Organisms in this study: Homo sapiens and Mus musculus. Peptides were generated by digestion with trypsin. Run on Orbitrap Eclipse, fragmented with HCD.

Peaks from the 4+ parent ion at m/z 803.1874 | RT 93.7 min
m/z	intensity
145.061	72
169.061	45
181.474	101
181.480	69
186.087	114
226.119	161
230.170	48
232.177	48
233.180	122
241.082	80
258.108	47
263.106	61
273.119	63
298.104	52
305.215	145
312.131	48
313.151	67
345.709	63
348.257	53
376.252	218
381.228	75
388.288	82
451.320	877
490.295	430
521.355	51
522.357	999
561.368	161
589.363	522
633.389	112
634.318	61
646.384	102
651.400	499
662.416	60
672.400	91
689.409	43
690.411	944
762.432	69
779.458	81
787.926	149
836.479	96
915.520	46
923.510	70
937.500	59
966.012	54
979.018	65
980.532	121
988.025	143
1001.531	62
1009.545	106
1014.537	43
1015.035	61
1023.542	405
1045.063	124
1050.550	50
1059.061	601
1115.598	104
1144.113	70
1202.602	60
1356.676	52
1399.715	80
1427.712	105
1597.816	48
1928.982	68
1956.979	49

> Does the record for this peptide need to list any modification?
Yes; a TMTpro tag on the N-terminus and a TMTpro tag on K26.

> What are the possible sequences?
[+304.2071]-ANVTPQSSSELRPTTTAALGSGQEAK[+304.2071]
Match confidence: secure, 99%

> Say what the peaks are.
451.320 y1; 522.357 y2; 651.400 y3; 779.458 y4; 836.479 y5; 923.510 y6; 980.532 y7; 376.252 b1; 490.295 b2; 589.363 b3; 690.411 b4; 915.520 b6; 787.926 b12²⁺; 937.500 b15²⁺; 988.025 b16²⁺; 1023.542 b17²⁺; 1059.061 b18²⁺; 1115.598 b19²⁺; 1144.113 b20²⁺; 633.389 y3-H2O; 762.432 y4-NH3; 381.228 y4-H2O²⁺; 672.400 b4-H2O; 979.018 b16-H2O²⁺; 1014.537 b17-H2O²⁺; 1015.035 b17-NH3²⁺; 1050.550 b18-NH3²⁺; 348.257 a1; 561.368 a3; 662.416 a4; 145.061 internal GS; 186.087 internal GQ; 226.119 internal PQ; 258.108 internal QE; 273.119 internal SGQ; 313.151 internal PQS; 305.215 whole tag

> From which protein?
1-phosphatidylinositol 4,5-bisphosphate phosphodiesterase (Plcb4, Q91UZ1, Mus musculus), residues 883 to 908.

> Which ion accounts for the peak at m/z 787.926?
m/z: 787.926 | Ion: b12²⁺ | Description: the first 12 residues (ANVTPQSSSELR), charge 2+

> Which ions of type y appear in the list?
y1, y2, y3, y4, y5, y6 and y7.